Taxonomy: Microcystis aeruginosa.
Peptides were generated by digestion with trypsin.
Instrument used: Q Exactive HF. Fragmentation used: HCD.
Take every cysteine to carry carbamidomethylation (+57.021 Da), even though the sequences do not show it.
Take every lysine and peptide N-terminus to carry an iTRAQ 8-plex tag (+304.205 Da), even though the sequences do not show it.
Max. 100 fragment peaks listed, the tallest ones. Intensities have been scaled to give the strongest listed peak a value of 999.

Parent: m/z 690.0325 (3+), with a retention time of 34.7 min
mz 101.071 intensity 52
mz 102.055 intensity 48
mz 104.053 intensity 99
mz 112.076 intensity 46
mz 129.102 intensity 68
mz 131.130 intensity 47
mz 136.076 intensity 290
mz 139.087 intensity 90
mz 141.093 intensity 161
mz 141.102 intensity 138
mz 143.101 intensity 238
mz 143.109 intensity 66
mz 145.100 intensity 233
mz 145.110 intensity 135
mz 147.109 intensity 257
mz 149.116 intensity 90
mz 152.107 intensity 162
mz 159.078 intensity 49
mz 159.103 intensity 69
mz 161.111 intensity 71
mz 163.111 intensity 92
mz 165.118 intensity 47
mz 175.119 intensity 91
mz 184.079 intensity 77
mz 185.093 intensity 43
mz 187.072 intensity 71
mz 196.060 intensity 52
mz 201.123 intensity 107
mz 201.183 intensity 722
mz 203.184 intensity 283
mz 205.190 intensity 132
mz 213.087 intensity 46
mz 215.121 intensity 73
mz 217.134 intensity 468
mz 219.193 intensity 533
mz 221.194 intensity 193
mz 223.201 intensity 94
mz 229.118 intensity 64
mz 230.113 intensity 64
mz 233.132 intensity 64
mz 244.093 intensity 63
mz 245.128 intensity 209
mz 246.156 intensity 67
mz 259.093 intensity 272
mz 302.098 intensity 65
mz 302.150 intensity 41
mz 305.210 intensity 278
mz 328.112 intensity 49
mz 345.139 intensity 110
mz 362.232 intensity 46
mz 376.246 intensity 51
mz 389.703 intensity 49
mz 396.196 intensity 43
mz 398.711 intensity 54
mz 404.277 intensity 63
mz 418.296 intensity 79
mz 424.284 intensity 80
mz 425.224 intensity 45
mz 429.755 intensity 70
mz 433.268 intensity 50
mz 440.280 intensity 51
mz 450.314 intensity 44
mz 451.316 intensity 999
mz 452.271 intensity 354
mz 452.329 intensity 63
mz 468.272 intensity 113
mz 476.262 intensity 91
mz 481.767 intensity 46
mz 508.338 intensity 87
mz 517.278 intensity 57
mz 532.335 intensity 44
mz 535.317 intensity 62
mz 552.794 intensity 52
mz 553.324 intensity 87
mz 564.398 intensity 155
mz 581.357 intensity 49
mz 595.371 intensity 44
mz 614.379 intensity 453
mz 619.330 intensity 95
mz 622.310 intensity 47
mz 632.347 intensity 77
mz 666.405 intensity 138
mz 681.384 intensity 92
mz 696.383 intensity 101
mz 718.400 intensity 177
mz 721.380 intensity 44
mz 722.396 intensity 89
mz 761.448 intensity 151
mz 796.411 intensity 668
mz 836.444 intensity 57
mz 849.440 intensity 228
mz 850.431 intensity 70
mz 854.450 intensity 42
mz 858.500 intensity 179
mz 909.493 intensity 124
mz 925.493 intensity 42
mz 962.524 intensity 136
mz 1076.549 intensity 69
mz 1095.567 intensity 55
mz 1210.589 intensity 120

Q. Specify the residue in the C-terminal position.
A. Residue: lysine (K).

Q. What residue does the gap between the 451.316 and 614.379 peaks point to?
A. The observed gap, 163.063, agrees with the residue mass of tyrosine (Y), 163.063.

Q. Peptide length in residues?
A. 12 residues.

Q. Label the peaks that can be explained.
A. 451.316 = y1+ +K, 614.379 = y2+ +Y, 761.448 = y3+ +F, 858.500 = y4+ +P, 429.755 = y4++, 553.324 = b2+ +FT, 681.384 = b3+ +Q, 796.411 = b4+ +D, 909.493 = b5+ +I, 1095.567 = b7+ +AD, 1210.589 = b8+ +D, 535.317 = b2-H2O+, 962.524 = b6-H2O+, 424.284 = a1+, 302.098 = internal ADD, 328.112 = internal DDP, 345.139 = internal TQD, 101.071 = imm. Q, 136.076 = imm. Y, 305.210 = cleaved tag

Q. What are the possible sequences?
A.
1. FTQDIADDPFYK, 99%